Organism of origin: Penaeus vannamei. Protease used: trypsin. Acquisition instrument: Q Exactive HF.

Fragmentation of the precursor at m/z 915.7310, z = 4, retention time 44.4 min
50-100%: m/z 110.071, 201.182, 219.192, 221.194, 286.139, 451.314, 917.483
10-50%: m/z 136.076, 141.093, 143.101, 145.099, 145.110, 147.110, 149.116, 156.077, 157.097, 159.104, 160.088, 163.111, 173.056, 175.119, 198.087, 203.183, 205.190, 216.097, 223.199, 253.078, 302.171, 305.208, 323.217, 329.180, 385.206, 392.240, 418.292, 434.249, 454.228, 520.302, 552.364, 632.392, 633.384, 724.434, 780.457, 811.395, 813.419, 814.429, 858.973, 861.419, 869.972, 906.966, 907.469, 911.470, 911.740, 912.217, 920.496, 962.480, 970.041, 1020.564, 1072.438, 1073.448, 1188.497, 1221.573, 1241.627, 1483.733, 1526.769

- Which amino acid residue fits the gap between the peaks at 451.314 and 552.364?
  Between the peaks lies a gap of 101.050, matching threonine (T), for which the residue mass is 101.048.

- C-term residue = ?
  K (lysine).

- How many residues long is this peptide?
  Residues: 27.

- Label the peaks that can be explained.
  451.314	y1 +K[+304.2054]
552.364	y2 +T
813.419	y11++
869.972	y12++ +I
920.496	y13++ +T
970.041	y14++ +V
1020.564	y15++ +T
392.240	b1 +[+304.2054]-S
520.302	b2 +Q
633.384	b3 +I
780.457	b4 +F
1241.627	b9
1483.733	b11 +NQ
861.419	b13++ +HT
911.470	prec-NH3++++
302.171	internal TVT
110.071	imm H

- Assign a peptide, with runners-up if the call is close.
  [+304.2054]-SQIFSTASDNQHTVTIQVFEGERPMTK[+304.2054]
How sure: almost certain, 99%

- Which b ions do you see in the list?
  b1, b2, b3, b4, b9, b11 and b13.

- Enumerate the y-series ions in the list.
  y1, y2, y11, y12, y13, y14 and y15.